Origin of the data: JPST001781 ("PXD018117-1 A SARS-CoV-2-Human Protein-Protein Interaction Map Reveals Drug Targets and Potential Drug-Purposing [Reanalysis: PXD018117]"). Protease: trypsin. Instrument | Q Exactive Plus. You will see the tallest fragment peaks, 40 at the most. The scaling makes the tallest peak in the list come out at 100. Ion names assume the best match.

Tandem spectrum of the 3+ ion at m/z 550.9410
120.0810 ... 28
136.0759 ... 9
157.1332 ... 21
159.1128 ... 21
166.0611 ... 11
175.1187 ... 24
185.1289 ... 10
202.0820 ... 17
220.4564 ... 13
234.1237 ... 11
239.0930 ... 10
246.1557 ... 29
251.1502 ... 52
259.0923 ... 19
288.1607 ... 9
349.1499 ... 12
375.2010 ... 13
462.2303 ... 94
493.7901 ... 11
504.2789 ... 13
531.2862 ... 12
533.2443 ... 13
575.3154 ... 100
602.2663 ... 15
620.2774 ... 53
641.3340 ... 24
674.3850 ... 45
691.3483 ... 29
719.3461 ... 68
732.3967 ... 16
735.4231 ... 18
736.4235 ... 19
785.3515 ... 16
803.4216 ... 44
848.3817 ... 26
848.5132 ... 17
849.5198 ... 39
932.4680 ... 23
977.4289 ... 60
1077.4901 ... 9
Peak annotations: Imm-F 120.0810, y_1 175.1187, y_2 246.1557, int EE 259.0923, y_5++ 288.1607, y_3 375.2010, y_4 462.2303, b_5 533.2443, y_5 575.3154, b_6-H2O 602.2663, b_6 620.2774, y_6 674.3850, a_7 691.3483, b_7 719.3461, y_7 803.4216, b_8 848.3817, y_8 932.4680, b_9 977.4289
Leading candidate: RGFGDSVEEVLSEAR
Match confidence: 99%
PTMs: none
Elemental formula: C69H111N21O26
Calculated monoisotopic mass: 1649.8009 Da
Precursor error: +0.2 ppm
Matched intensity: 64%
Bonds covered: 10 of 14
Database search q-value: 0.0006
Order not shown by the fragments: R1-D5